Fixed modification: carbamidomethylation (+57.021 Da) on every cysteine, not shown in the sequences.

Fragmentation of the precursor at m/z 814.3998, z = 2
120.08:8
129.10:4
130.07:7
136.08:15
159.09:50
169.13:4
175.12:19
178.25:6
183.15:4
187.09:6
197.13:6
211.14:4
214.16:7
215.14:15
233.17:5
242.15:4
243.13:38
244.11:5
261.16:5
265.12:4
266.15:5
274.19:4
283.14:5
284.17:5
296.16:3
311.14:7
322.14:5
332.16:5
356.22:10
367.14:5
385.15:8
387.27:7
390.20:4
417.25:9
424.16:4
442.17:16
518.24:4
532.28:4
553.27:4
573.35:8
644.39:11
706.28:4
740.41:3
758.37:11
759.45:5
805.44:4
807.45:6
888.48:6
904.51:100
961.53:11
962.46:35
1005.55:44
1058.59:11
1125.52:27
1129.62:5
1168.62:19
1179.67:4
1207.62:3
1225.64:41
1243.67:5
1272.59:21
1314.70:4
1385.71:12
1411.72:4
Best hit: ESWGYTPYAWLVR, very high
Molecular formula: C79H106N18O20
Precursor mass error: +1.2 ppm
Bond coverage: 11 of 12
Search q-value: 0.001
Observed mass: 1626.785 Da
Residues whose order the peaks leave open: E1-S2
Assignments: {"y7": 904.51, "imm(W)": 159.09, "y8": 1005.55, "y10": 1225.64, "y9": 1168.62, "y1": 175.12, "b4-H2O": 442.17, "imm(Y)": 136.08, "y5": 644.39, "b3-H2O": 385.15, "y4": 573.35, "y3": 387.27, "y6": 807.45, "int. WG": 244.11, "int. GYT": 322.14, "int. PYA": 332.16, "b6-H2O": 706.28, "int. YT": 265.12, "y11": 1411.72, "y2": 274.19, "int. PYAW": 518.24, "y10-H2O": 1207.62}
Further peaks fit a co-eluting peptide: QIAANAGLEGSVIVER/2 at m/z 813.95, with b2 242.15, y8 888.48, y10 1058.59, y11 1129.62, y12 1243.67, y13 1314.70

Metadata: The biological source of the sample is Moorella thermoacetica ATCC 39073. Sample conditions: strain: ATCC 39073. The digesting enzyme was trypsin. Data were collected with HCD fragmentation on Orbitrap Fusion Lumos.